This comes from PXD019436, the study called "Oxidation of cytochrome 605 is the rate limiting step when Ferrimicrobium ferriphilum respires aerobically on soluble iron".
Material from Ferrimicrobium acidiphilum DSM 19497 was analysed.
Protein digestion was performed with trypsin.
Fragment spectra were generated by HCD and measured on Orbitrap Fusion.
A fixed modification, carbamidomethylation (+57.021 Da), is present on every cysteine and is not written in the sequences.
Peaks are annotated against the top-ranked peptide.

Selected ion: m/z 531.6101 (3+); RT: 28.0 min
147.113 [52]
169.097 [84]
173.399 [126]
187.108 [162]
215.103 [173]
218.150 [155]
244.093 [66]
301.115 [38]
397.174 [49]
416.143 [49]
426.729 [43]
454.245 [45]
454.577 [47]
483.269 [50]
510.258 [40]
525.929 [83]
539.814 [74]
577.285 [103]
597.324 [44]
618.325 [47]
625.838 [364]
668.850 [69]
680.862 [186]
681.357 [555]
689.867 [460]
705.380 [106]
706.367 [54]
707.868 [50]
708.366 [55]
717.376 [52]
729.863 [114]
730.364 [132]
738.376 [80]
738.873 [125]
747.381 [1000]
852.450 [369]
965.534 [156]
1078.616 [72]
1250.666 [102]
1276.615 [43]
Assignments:
147.113 y1
218.150 y2
577.285 y5
705.380 y6
852.450 y7
426.729 y7²⁺
965.534 y8
483.269 y8²⁺
1078.616 y9
539.814 y9²⁺
597.324 y10²⁺
1250.666 y11
625.838 y11²⁺
689.867 y12²⁺
747.381 y13²⁺
215.103 b2
680.862 y12-H2O²⁺
681.357 y12-NH3²⁺
738.376 y13-H2O²⁺
738.873 y13-NH3²⁺
187.108 a2
244.093 int. DQ
301.115 int. DQG
416.143 int. DQGD
Best candidate: VDQGDLIFKTEEAK
Probability: 0.99
Precursor error: -0.6 ppm; Bonds covered: 11 of 13; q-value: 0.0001; Observed mass: 1591.808 Da; Stretches of unproven order: T10-E12